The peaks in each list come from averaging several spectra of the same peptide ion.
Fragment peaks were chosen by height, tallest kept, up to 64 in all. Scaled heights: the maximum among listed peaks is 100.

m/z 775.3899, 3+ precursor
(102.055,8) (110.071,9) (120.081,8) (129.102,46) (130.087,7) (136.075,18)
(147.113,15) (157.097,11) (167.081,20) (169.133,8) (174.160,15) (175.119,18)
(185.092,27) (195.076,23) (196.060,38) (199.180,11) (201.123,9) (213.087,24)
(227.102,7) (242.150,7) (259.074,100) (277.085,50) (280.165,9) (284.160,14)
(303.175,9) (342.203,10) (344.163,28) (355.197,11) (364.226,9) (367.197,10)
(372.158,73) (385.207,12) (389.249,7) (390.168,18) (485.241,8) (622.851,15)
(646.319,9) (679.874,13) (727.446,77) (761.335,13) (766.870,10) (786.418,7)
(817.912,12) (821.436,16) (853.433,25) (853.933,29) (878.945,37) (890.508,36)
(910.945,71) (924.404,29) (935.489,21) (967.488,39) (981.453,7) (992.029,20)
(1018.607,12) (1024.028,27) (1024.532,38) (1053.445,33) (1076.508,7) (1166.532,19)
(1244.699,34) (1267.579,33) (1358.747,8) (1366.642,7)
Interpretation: AVTKAM(+15.99)RSPVTLEYDLDDAGR
Match confidence: firm, 99%
PTMs: oxidation on M6
Order not fixed by the main ion series: A1-M6, R7-P9, L16-D18, A19-G20
Labelled peaks: 102.055 = Imm-E, 136.075 = Imm-Y, 175.119 = y1, 284.160 = int(SPV), 303.175 = y3, 385.207 = int(SPVT), 646.319 = y6, 761.335 = y7, 766.870 = y14-H2O++, 853.933 = y15++, 924.404 = y8, 1053.445 = y9, 1166.532 = y10, 1267.579 = y11, 1366.642 = y12

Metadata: Material from Escherichia coli was analysed. Which fragmentation method? HCD.